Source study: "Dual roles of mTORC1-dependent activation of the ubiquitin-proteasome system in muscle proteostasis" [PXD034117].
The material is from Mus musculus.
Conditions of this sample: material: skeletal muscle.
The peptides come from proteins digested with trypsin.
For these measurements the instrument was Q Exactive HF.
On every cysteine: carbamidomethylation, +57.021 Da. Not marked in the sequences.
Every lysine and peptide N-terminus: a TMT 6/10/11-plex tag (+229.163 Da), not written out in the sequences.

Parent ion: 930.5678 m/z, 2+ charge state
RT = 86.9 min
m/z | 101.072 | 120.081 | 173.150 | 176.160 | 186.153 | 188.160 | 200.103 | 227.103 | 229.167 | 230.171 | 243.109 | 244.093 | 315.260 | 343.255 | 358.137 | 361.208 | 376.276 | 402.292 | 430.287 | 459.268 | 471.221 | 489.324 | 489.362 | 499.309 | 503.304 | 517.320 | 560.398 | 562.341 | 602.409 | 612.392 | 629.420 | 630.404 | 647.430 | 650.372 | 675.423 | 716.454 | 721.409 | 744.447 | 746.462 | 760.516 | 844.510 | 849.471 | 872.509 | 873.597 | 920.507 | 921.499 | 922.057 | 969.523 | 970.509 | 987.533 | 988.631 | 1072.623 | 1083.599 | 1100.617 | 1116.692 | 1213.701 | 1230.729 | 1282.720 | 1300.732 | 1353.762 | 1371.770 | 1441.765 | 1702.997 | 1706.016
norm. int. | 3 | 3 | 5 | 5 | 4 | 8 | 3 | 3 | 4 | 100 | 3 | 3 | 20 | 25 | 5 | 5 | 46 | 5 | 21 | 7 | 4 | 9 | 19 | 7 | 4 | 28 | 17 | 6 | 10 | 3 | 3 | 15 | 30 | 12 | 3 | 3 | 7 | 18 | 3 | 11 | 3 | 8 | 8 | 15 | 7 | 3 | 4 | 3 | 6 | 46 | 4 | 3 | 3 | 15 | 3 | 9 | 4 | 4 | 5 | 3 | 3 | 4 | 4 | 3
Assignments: y1+ +K (376.276), y2+ +L (489.362), y3+ +A (560.398), y4+ +S (647.430), y5+ +L (760.516), y6+ +L (873.597), y7+ +D (988.631), y8+ +Q (1116.692), y9+ +N (1230.729), b1+ +L (343.255), b2+ +S (430.287), b3+ +S (517.320), b4+ +L (630.404), b5+ +N (744.447), b6+ +Q (872.509), b7+ +D (987.533), b8+ +L (1100.617), b9+ +L (1213.701), b10+ +S (1300.732), b11+ +A (1371.770), y4-H2O+ (629.420), b3-H2O+ (499.309), b4-H2O+ (612.392), b7-H2O+ (969.523), b7-NH3+ (970.509), b8-NH3+ (1083.599), b10-H2O+ (1282.720), b11-H2O+ (1353.762), a1+ (315.260), a2+ (402.292), a3+ (489.324), a4+ (602.409), a5+ (716.454), a6+ (844.510), a8+ (1072.623), precursor-NH3++ (922.057), int NQ (243.109), int QD (244.093), int NQD (358.137), int LNQD (471.221), imm Q (101.072), cleaved tag (230.171)
Matches:
1. LSSLNQDLLSALK	almost certain, 99%
PTMs: only the fixed ones; Chemical formula: C77[13C]8H148N18[15N]2O25; Monoisotopic mass: 1859.1134 Da; Matched intensity: 83%; Bond coverage: 12 of 12; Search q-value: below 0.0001; Protein: Dystrophin (Dmd, P11531); Location: 622-634; Observed mass: 1859.121 Da; Order not fixed by the main ion series: none